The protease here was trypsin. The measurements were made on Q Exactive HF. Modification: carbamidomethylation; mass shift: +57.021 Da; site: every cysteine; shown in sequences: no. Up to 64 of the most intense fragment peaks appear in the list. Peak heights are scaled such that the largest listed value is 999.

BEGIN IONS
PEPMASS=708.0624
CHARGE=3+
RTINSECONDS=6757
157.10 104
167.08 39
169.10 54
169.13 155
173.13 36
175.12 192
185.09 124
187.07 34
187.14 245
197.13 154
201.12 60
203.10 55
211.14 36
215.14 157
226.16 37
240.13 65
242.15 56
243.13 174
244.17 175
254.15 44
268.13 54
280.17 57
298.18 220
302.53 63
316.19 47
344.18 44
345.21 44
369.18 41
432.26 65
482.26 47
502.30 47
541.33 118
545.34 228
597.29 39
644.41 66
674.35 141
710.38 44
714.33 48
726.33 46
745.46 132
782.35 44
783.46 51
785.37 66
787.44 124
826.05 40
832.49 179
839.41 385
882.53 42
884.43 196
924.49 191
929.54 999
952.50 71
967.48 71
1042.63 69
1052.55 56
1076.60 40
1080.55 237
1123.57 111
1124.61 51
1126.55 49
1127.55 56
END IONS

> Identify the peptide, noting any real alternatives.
{"IPGVDLDELQLPSTVLTGVR": "secure"}

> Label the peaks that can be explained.
y1 175.12
y4 432.26
y5 545.34
y6 644.41
y7 745.46
y8 832.49
y9 929.54
y10 1042.63
b2 211.14
b5 482.26
b7 710.38
b8 839.41
b9 952.50
b10 1080.55
int(GV) 157.10
int(PS-H2O) 167.08
int(TV-CO) 173.13
int(PS) 185.09
int(LT-CO) 187.14
int(LT-H2O) 197.13
int(TV) 201.12
int(LT) 215.14
int(LQ) 242.15
int(EL) 243.13
int(PGV) 254.15
int(LPS-H2O) 280.17
int(LPS) 298.18
int(PGVD) 369.18
int(PGVDLD) 597.29

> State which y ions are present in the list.
y1, y4, y5, y6, y7, y8, y9 and y10.

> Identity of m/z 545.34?
m/z 545.34 is identified as y5, representing the last 5 residues (LTGVR), charge 1+.

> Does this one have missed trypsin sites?
There are none.

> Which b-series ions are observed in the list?
b2, b5, b7, b8, b9 and b10.